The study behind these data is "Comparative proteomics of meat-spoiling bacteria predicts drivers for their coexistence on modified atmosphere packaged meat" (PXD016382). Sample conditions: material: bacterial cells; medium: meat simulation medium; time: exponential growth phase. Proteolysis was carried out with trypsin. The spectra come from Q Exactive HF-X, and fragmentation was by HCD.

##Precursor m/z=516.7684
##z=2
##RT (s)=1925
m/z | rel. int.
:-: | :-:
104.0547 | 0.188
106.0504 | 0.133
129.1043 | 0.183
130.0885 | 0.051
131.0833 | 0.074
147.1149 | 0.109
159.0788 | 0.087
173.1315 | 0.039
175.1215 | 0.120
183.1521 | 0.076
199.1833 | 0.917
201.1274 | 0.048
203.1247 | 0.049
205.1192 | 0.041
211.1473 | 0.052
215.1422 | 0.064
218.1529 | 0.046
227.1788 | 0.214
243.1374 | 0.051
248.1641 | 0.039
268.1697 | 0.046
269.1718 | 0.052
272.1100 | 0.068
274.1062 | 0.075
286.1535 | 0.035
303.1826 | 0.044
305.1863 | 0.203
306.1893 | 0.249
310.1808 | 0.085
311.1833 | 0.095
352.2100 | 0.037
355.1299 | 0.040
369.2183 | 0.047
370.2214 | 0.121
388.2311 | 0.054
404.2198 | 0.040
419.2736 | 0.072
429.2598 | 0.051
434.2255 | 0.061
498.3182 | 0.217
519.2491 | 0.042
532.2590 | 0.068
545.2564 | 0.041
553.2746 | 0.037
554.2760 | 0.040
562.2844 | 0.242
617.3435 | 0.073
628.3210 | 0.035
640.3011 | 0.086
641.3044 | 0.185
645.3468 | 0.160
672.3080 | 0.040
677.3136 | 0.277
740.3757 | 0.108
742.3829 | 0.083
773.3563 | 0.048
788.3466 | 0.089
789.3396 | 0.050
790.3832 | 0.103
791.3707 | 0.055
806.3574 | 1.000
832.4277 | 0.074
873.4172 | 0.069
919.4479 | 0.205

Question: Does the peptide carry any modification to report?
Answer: No modifications to list.

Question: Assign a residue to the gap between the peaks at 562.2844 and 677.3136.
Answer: That is a gap of 115.0292, so it matches aspartate (D) (residue mass 115.0269).

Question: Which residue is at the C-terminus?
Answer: R (arginine).

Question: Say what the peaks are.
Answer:
ion	m/z
y1 +R	175.1215
y2 +Q	303.1826
y3 +M	434.2255
y4 +Q	562.2844
y5 +D	677.3136
y6 +E	806.3574
y7 +I	919.4479
b2 +LI	227.1788
y2-NH3	286.1535
y4-NH3	545.2564
y6-H2O	788.3466
a2	199.1833
int IE-CO	215.1422
int IE	243.1374
immonium M	104.0547

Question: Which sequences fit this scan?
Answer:
1) LIEDQMQR (0.99)
Likely also present: KMASNIINSANGEAK/3 at m/z 516.61, with y1 147.1149, y2 218.1529, y4 404.2198, b5 532.2590, b6 645.3468, y8 790.3832